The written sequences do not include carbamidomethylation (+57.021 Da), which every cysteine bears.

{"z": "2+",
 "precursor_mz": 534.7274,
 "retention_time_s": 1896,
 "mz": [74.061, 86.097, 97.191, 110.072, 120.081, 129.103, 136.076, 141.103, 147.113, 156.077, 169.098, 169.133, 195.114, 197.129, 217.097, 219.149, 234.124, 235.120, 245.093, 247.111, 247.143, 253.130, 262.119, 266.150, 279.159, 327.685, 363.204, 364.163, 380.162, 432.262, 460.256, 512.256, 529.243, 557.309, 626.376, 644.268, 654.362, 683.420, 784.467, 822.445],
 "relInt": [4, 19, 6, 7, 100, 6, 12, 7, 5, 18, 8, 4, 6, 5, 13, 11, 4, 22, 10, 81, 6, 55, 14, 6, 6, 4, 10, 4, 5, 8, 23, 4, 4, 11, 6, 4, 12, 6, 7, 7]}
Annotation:
110.072: H immonium
120.081: F immonium
136.076: Y immonium
156.077: y1
234.124: a2
235.120: y2-H2O
245.093: b2-NH3
253.130: y2
262.119: b2
364.163: y3-H2O
529.243: y4
644.268: y5
Call: FNYDFEPH (confidence 99%)
Bond coverage: 5 of 7
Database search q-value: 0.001
Specificity: one end was not made by the enzyme

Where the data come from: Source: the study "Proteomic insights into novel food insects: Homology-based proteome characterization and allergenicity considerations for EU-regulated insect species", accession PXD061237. Six edible insect species were profiled by nanoflow LC-MS/MS to build homology-based protein databases and detect allergens. The design compares species rather than treatments. The sample: material: dried whole insect powder. Peptides were generated by digestion with trypsin. Measured on Q Exactive HF.